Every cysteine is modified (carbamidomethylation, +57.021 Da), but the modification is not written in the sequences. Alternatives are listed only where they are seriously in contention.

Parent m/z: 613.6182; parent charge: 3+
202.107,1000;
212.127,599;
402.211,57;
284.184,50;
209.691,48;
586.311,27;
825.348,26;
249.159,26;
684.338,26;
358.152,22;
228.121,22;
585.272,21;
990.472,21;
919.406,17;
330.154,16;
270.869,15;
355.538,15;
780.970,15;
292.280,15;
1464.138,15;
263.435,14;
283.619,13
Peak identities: 330.15 [a3], 358.15 [b3], 585.27 [b5], 684.34 [b6], 825.35 [y6]
Best candidate: GHYLNVTAGTCEEM[Oxidation]LK - 90%
Modified residues: oxidation on M14
Formula: C77H123N21O27S2
Theoretical neutral mass: 1837.8339 Da
Bonds covered: 4 of 15
Measured neutral mass: 1837.833 Da

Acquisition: The study's record names Synechococcus sp. and Picosynechococcus sp. PCC 7002. APEX2 proximity labelling was used to map the thylakoid lumen proteome of the cyanobacterium Synechococcus sp. PCC 7002. Biotinylated proteins from cells expressing lumen-targeted PsbU-APEX2 were compared with those from cells expressing cytoplasmic GFP-APEX2 (two independent samples each) by label-free proteomics. Recorded for this sample: strain: PCC 7002; material: cells; medium: A+ medium, 37 °C, continuous light; treatment: biotin-phenol 2.5 mM 30 min then H2O2 10 mM 1 min (APEX2 labelling); extract: streptavidin enrichment of biotinylated proteins, on-bead trypsin digest. Digested with trypsin. MS used: Q Exactive HF-X. Where isotope peaks gave a fragment's charge, it was converted to its singly charged m/z.